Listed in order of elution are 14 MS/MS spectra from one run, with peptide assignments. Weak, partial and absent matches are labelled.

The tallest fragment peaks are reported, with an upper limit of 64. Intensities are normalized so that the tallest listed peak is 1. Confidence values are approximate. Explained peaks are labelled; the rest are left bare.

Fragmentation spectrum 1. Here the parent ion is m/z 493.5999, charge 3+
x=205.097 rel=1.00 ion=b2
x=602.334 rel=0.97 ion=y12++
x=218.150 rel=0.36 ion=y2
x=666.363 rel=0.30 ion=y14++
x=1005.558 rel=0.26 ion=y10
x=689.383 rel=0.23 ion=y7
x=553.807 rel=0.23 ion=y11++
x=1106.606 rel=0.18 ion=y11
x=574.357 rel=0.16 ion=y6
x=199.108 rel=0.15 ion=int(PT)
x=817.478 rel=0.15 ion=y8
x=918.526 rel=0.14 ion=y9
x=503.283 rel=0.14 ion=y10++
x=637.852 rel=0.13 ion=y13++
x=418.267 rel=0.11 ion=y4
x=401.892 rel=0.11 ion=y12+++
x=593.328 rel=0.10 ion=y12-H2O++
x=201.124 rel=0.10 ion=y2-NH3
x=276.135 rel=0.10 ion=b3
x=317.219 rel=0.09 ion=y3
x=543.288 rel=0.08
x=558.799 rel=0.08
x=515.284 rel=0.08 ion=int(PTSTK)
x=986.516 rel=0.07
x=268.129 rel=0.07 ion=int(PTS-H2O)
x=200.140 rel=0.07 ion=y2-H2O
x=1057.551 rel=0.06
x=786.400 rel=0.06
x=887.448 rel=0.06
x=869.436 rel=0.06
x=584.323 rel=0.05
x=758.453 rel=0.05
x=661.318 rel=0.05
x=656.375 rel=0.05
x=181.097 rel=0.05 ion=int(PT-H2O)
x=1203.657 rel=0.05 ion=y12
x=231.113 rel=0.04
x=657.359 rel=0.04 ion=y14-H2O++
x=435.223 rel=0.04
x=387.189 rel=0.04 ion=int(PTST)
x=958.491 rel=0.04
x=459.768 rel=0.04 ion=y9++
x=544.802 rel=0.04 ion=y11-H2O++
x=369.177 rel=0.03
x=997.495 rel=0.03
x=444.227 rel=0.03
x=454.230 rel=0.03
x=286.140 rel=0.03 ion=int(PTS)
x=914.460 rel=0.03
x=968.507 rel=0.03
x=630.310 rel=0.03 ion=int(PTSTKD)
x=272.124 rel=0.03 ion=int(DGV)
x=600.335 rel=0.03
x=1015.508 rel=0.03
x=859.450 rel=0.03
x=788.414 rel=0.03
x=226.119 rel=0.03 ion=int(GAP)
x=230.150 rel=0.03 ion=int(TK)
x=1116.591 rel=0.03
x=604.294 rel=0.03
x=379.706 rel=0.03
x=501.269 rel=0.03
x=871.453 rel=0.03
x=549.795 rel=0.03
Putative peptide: FGAPTSTKDGVTVAK - confident, 99%
Residues whose order the peaks leave open: G10-V11, A14-K15
Probably co-isolated: GRVTEIYGPESSGK (3+, m/z 493.92): b5 543.288, y6 604.294, b6 656.375, y7 661.318

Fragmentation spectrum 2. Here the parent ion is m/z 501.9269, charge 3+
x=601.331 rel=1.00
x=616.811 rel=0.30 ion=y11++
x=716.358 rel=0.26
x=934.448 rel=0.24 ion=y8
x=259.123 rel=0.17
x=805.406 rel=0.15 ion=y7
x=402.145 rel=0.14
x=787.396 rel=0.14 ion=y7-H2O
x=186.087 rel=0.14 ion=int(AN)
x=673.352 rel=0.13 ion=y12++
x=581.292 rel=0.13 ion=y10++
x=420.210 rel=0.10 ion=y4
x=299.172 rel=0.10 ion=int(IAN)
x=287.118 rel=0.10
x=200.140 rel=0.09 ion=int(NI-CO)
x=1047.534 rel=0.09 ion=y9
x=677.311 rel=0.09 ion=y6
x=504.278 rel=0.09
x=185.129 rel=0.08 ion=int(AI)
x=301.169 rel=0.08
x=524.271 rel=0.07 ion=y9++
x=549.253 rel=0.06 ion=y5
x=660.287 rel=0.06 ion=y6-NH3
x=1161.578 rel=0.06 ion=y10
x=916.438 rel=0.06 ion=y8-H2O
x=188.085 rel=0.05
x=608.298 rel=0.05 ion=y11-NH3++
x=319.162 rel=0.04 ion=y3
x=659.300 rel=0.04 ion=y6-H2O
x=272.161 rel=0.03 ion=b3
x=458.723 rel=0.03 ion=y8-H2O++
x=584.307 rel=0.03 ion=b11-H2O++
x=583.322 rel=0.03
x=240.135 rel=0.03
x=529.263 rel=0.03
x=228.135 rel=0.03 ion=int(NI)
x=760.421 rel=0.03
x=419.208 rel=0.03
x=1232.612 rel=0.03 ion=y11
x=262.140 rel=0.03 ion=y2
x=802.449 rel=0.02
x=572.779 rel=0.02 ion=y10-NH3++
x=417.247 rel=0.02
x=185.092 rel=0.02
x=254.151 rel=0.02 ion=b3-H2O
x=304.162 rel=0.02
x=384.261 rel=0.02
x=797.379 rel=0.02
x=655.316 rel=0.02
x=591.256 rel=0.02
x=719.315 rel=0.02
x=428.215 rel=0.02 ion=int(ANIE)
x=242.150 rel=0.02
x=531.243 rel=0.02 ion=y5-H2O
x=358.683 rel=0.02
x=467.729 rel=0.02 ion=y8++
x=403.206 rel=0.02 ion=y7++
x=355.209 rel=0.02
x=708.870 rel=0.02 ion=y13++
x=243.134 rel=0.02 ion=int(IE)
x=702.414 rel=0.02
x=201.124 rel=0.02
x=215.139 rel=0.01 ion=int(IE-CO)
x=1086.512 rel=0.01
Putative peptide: SAIANIEKQETGDK - confident, 99%
Residues whose order the peaks leave open: D13-K14

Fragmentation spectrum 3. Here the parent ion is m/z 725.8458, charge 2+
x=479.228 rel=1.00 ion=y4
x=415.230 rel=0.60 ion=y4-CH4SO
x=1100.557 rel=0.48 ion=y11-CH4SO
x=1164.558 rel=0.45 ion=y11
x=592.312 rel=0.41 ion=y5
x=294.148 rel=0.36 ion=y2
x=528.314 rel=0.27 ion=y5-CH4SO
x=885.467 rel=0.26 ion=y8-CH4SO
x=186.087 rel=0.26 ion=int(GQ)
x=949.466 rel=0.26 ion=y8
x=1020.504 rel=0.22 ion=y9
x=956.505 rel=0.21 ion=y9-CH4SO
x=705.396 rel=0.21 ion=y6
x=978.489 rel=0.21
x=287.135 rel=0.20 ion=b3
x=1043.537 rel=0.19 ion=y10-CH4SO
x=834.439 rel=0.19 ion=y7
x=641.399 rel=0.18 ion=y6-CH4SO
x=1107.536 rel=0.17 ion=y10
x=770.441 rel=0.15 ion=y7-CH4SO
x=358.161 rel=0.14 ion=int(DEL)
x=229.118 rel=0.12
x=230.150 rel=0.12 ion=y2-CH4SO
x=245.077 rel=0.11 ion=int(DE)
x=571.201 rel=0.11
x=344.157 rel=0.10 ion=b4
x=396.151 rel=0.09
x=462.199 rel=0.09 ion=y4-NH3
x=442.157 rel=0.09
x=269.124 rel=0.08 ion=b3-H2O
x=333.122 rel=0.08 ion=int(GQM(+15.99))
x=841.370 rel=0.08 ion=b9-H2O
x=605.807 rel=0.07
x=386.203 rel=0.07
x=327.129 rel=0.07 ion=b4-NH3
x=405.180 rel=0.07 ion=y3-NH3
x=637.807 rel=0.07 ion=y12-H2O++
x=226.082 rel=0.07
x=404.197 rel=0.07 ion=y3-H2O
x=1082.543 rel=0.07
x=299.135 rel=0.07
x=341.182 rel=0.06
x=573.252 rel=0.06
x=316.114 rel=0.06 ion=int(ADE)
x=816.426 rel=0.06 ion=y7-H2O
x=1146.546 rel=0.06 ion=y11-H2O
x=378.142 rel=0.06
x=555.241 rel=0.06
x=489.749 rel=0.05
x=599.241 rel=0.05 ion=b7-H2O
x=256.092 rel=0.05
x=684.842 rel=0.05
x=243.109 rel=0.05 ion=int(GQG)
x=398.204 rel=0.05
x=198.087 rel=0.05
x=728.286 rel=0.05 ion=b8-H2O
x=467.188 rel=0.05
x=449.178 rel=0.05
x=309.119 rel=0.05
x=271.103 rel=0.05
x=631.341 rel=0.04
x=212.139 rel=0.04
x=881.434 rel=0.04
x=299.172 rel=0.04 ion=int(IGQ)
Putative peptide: TGQGSADELIGQM(+15.99)K - confident, 99%
Residues whose order the peaks leave open: T1-Q3, G11-Q12, M13-K14

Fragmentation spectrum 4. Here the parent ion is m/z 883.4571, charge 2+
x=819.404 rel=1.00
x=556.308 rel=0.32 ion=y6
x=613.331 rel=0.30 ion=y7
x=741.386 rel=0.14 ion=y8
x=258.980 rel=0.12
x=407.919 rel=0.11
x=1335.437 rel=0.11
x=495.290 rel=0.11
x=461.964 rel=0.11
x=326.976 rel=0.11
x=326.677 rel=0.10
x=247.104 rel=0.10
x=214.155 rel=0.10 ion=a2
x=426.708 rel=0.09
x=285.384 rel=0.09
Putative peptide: QLEQAEGVAVQGPPGTGK - possible, 60%

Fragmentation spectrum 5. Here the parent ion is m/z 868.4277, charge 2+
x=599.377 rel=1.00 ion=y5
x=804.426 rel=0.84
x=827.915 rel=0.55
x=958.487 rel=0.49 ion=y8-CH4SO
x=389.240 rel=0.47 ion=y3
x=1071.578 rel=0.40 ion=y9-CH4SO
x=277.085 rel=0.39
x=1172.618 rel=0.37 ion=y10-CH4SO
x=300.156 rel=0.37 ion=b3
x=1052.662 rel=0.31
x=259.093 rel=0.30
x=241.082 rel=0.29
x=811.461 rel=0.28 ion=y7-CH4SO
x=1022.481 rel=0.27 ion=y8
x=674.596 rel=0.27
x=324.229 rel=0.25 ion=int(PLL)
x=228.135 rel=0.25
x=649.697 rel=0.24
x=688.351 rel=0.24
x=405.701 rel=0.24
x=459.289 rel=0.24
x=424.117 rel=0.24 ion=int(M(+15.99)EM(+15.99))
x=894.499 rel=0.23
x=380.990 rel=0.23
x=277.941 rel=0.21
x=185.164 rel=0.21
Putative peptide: AVEEATLM(+15.99)EM(+15.99)PLLEK - probable, 90%
Residues whose order the peaks leave open: A1-E3, E4-L7, M8-M10, P11-L12, L13-K15

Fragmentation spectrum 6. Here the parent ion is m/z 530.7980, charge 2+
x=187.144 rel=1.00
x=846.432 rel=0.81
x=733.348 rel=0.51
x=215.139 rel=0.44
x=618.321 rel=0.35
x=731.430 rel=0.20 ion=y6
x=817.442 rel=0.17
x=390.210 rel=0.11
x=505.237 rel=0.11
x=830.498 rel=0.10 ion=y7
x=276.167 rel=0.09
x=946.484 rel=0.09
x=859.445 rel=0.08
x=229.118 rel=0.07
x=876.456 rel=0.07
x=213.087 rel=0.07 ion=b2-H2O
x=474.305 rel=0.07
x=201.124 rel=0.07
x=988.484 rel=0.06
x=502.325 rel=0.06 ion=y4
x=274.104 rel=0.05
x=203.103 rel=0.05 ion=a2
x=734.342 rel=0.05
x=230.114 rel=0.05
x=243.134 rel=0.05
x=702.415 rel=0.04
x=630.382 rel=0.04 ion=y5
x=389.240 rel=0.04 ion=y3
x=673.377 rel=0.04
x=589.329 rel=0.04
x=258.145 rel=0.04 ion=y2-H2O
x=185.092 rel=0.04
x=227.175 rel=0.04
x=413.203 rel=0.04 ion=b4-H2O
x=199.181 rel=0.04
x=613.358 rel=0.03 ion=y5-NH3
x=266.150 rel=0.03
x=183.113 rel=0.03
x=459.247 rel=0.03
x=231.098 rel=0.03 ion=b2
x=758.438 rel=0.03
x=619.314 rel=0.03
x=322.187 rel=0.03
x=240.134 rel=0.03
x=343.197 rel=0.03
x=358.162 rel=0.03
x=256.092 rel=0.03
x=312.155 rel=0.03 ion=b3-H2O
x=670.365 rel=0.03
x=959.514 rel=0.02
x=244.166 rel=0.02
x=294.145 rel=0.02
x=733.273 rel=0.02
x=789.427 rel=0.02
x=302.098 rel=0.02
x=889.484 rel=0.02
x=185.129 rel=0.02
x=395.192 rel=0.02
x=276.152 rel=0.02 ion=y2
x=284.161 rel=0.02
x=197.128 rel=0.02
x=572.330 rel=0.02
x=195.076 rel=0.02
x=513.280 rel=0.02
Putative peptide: ETVTQLLEK - probable, 90%
Residues whose order the peaks leave open: E1-T2, E8-K9
Probably co-isolated: TLLDIDNTR (2+, m/z 530.79): b2 215.139, y2 276.167, y3 390.210, y4 505.237, y5 618.321, y6 733.348, y7 846.432, y8 959.514

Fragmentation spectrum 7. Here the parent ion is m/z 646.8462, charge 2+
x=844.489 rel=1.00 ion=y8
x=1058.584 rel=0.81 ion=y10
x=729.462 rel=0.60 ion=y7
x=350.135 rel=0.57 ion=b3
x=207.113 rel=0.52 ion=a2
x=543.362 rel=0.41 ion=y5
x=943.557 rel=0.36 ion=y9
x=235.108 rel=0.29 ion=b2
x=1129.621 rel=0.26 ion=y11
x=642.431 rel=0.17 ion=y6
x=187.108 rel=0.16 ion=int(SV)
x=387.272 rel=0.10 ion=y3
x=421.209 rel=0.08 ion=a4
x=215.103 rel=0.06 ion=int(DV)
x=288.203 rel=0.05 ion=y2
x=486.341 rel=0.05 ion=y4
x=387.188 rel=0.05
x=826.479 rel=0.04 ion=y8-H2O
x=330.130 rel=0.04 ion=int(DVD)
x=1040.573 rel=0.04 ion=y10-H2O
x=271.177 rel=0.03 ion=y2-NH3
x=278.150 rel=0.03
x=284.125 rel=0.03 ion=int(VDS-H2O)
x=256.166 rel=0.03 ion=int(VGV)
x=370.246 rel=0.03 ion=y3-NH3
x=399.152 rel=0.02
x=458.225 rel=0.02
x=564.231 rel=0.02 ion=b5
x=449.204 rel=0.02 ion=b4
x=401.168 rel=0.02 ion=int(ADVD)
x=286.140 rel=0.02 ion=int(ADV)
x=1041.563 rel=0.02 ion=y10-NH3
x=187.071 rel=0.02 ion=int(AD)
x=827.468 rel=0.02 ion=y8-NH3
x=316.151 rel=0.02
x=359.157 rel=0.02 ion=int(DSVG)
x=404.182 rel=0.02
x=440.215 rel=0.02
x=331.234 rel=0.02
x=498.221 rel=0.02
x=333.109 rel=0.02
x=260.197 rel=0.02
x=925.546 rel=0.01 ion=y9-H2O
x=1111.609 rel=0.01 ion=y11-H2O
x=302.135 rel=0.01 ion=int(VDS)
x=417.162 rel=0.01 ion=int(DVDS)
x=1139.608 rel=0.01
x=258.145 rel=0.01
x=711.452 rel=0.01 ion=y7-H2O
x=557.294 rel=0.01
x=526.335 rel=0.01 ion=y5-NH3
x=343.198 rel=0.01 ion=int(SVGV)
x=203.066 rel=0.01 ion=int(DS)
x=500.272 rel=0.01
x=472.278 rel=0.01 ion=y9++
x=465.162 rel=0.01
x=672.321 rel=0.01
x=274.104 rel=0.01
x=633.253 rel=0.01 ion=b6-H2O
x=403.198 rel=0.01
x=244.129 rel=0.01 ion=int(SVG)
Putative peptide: YADVDSVGVVIR - confident, 99%
Residues whose order the peaks leave open: I11-R12

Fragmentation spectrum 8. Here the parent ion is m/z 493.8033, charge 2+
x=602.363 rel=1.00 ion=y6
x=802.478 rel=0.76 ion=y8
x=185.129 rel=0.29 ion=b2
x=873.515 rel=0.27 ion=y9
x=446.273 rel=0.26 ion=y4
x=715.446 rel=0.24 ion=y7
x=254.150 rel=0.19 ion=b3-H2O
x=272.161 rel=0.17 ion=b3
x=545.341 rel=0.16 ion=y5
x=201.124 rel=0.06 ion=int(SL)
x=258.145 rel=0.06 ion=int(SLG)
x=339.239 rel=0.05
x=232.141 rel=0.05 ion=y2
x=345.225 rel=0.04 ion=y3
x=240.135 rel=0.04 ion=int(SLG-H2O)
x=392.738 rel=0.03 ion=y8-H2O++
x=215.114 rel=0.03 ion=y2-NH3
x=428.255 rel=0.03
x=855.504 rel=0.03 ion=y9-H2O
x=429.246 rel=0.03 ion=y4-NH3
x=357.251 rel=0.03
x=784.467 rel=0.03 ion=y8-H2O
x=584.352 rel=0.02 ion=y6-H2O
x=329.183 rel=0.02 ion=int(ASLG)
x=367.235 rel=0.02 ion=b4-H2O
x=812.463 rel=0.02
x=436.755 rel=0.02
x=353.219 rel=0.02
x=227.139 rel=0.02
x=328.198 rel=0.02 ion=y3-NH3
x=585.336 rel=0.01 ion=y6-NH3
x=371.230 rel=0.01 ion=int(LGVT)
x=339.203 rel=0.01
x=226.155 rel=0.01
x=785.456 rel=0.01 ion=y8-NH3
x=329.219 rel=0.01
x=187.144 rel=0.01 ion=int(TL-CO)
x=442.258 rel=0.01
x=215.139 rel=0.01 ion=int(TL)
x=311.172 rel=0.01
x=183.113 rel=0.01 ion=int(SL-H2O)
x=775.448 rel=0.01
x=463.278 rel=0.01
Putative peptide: LASLGVTLGR - confident, 99%
Residues whose order the peaks leave open: G9-R10

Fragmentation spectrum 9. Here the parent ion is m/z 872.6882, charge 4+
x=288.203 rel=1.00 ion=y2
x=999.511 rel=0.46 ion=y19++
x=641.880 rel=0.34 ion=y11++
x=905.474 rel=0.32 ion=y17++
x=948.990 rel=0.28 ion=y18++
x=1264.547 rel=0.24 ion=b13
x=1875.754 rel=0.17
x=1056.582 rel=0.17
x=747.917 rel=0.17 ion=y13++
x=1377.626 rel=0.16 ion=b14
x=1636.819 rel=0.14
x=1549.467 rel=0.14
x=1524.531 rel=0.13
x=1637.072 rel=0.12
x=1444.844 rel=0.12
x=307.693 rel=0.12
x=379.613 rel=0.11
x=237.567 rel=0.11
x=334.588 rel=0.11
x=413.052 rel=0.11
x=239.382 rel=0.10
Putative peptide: KYSDDPASATNGGLITSGSGNPDLEVATLRPDLR - possible, 60%

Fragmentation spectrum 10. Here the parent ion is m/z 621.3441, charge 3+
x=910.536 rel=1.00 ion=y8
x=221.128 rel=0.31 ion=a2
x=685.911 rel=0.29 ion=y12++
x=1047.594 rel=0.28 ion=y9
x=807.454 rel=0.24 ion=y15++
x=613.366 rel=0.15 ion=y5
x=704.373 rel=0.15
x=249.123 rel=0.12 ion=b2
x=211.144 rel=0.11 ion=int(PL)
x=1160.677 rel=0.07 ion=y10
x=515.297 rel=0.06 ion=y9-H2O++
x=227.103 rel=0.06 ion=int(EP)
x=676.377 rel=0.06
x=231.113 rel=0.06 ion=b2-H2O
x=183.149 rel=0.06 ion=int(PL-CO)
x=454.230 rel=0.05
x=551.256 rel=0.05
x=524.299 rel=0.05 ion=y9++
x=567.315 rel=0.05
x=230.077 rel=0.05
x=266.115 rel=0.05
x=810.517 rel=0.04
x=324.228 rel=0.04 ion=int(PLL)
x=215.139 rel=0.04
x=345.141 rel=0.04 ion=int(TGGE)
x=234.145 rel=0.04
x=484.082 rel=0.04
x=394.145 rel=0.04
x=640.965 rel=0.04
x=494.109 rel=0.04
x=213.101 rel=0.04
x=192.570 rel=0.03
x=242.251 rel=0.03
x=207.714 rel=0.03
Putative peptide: FTGGEPLLHPSIPELVR - probable, 90%
Residues whose order the peaks leave open: F1-T2, G3-E5, P6-L7, P10-I12, P13-R17

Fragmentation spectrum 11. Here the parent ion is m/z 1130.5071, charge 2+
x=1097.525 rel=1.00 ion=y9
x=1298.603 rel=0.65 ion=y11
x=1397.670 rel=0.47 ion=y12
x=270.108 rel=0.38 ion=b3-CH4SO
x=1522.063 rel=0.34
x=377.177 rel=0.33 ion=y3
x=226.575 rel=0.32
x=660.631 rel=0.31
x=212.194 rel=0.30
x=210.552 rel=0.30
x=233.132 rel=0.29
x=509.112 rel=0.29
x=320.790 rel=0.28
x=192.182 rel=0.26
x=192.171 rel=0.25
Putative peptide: M(+15.99)GEEGLTEVSNPSEFFISDR - possible, 60%

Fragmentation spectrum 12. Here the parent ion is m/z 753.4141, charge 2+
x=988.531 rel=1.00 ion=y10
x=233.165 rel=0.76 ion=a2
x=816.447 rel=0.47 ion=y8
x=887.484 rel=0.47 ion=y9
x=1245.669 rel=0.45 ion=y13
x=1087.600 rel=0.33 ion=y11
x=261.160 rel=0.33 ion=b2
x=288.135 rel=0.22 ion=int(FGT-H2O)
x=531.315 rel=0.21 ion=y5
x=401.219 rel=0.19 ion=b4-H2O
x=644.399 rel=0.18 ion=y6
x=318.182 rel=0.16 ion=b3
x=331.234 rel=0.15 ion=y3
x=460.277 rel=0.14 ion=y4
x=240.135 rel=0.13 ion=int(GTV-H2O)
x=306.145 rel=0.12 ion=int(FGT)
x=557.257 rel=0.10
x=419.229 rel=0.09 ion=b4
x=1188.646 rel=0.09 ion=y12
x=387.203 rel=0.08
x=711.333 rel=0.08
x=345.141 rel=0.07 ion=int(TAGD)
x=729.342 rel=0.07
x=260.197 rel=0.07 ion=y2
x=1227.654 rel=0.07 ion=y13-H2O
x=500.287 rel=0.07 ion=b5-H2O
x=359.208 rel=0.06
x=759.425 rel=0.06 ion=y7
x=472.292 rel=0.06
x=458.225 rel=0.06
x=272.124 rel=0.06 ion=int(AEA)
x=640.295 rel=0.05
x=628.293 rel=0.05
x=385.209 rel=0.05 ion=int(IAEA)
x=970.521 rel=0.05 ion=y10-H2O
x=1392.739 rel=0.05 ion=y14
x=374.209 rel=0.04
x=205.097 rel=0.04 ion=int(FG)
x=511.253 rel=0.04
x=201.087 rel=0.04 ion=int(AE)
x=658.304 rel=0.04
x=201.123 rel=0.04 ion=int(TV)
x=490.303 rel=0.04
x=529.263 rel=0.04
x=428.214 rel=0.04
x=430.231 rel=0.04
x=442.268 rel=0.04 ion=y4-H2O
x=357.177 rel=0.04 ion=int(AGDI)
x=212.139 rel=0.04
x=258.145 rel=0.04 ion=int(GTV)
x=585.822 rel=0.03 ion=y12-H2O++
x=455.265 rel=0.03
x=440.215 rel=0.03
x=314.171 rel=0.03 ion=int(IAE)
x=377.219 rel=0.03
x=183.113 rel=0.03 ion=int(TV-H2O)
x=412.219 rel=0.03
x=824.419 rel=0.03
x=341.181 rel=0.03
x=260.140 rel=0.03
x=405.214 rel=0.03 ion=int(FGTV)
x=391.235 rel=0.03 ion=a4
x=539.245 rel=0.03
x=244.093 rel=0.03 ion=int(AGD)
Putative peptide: LFGTVTAGDIAEALK - confident, 99%
Residues whose order the peaks leave open: L14-K15

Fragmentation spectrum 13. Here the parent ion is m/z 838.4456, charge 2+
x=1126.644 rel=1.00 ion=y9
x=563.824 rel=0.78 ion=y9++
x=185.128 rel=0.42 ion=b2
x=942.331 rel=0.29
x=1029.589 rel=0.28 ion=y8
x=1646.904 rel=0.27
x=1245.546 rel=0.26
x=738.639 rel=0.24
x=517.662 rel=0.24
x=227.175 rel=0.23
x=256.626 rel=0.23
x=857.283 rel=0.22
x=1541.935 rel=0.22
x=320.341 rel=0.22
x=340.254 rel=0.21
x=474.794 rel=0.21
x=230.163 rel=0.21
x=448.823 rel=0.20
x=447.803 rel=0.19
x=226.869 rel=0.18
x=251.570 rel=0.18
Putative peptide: LASYDPPWTIPFLR - possible, 60%

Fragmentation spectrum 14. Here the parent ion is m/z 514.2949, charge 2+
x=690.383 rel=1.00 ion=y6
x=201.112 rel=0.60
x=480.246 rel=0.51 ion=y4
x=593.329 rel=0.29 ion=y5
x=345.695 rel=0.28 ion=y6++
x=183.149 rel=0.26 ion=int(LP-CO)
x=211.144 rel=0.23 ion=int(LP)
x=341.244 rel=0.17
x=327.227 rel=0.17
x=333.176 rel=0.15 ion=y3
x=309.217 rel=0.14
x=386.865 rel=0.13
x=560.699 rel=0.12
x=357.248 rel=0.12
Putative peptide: (-17.03)-QLLPLFGEK - confident, 99%
Residues whose order the peaks leave open: Q1-L3, G7-K9

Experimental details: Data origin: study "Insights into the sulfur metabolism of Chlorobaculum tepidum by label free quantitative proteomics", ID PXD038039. The analysed material came from Chlorobaculum tepidum TLS. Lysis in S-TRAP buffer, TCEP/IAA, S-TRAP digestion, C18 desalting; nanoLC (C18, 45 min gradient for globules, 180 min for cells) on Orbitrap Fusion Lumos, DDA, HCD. Recorded for this sample: material: extracellular sulfur globules; time: 40 hours post incubation. The enzyme used for digestion was trypsin. The experiment used HCD for fragmentation.